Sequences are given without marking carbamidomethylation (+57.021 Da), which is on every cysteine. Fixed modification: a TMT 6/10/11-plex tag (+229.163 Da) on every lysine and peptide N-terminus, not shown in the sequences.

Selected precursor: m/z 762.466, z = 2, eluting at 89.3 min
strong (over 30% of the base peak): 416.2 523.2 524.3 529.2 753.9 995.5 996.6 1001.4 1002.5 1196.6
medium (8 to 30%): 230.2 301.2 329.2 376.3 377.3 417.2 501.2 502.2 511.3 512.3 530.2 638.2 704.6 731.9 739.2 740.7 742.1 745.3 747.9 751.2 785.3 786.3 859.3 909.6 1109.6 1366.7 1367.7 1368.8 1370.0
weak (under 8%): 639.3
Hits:
* VSLPLFDFK	99%
Molecular formula: C69[13C]8H120N12[15N]2O17 | Calculated mass: 1522.9165 Da | Explained intensity: 37% | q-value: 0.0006 | Protein match: Phosphatidylinositol 4-phosphate 3-kinase C2 domain-containing subunit alpha (PIK3C2A, O00443) | Taxon: Homo sapiens | Stretches of unproven order: P4-L5
Interpreted peaks: [(301.2, "a1"), (329.2, "b1"), (376.3, "y1"), (416.2, "b2"), (501.2, "a3"), (511.3, "b3-H2O"), (523.2, "y2"), (529.2, "b3"), (638.2, "y3"), (739.2, "b5"), (785.3, "y4"), (995.5, "y6"), (1001.4, "b7")]

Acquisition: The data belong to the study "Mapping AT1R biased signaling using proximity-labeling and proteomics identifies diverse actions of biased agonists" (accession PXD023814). Taxonomy: Homo sapiens. Peptides were produced with trypsin as the protease. Precursors were fragmented using CID. Fragments were measured at unit resolution, so match them within 0.5 m/z.